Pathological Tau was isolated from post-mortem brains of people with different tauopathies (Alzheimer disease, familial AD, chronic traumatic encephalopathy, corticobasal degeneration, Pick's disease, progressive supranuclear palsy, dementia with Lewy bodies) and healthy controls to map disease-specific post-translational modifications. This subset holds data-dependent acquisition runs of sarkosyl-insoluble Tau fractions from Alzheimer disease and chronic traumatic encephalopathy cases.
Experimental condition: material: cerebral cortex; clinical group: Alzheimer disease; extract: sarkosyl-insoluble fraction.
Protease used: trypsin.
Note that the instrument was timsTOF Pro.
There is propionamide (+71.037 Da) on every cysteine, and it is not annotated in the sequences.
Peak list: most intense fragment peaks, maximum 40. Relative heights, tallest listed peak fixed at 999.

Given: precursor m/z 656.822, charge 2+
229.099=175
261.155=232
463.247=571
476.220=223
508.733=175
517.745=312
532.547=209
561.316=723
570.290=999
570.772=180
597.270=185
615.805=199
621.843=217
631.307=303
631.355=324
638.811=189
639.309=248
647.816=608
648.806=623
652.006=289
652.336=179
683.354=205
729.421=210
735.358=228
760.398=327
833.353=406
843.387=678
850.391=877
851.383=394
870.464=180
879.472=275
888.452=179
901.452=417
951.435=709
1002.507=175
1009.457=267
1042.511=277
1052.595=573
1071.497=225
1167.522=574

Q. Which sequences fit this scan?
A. RSLGFCDTTNK
Match probability: 99%

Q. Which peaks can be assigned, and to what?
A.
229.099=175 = ?
261.155=232 = y2
463.247=571 = y4
476.220=223 = b8^2
508.733=175 = ?
517.745=312 = b9-H2O^2
532.547=209 = ?
561.316=723 = b5
570.290=999 = ?
570.772=180 = ?
597.270=185 = ?
615.805=199 = ?
621.843=217 = ?
631.307=303 = ?
631.355=324 = ?
638.811=189 = ?
639.309=248 = ?
647.816=608 = precursor-H2O^2
648.806=623 = ?
652.006=289 = ?
652.336=179 = ?
683.354=205 = ?
729.421=210 = ?
735.358=228 = b6
760.398=327 = ?
833.353=406 = b7-NH3
843.387=678 = ?
850.391=877 = b7
851.383=394 = ?
870.464=180 = ?
879.472=275 = ?
888.452=179 = ?
901.452=417 = ?
951.435=709 = b8
1002.507=175 = ?
1009.457=267 = ?
1042.511=277 = ?
1052.595=573 = ?
1071.497=225 = ?
1167.522=574 = ?